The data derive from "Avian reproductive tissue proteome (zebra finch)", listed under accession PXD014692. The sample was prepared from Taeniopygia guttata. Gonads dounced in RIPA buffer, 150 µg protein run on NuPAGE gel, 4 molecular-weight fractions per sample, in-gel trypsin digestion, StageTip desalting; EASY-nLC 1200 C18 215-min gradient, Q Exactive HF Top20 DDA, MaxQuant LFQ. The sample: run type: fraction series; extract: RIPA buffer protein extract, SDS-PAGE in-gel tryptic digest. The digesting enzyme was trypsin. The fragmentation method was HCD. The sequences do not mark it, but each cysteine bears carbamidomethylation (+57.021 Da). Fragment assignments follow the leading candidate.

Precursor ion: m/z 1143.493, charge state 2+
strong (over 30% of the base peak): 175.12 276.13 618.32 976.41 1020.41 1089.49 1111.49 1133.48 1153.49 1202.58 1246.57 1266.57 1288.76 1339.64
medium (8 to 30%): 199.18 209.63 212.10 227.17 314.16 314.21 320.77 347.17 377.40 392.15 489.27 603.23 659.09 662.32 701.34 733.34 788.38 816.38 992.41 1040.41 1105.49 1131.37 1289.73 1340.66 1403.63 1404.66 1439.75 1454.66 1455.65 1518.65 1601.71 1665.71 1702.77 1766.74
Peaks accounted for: y1 = 175.12, y4 = 489.27, y5 = 618.32, y6 = 733.34, y8 = 1040.41, y9 = 1153.49, y10 = 1266.57, y11 = 1403.63, y12 = 1518.65, y13 = 1665.71, y14 = 1766.74, b3 = 392.15, b8 = 1020.41, b9 = 1133.48, b10 = 1246.57, y7-CH4SO = 816.38, y8-CH4SO = 976.41, y9-CH4SO = 1089.49, y10-CH4SO = 1202.58, y11-CH4SO = 1339.64, y12-CH4SO = 1454.66, y14-CH4SO = 1702.77, b5-H2O = 603.23, a8 = 992.41, a9 = 1105.49, prec-CH4SO++ = 1111.49, internal IL-CO = 199.18, internal IL = 227.17, internal FQ = 276.13
Interpretation: EDFQTFDHILCM[Oxidation]DESNLR, 0.99
Modified residues: oxidation on M12 | Elemental formula: C96H144N26O35S2 | Matched intensity: 79% | Bonds covered: 12 of 17 | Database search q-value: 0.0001 | Source protein: Low molecular weight phosphotyrosine protein phosphatase (ACP1, A0A674H2C2) | Protein's organism: Taeniopygia guttata | Measured neutral mass: 2284.971 Da | Order taken from the database: E1-F3, C11-M12, S15-L17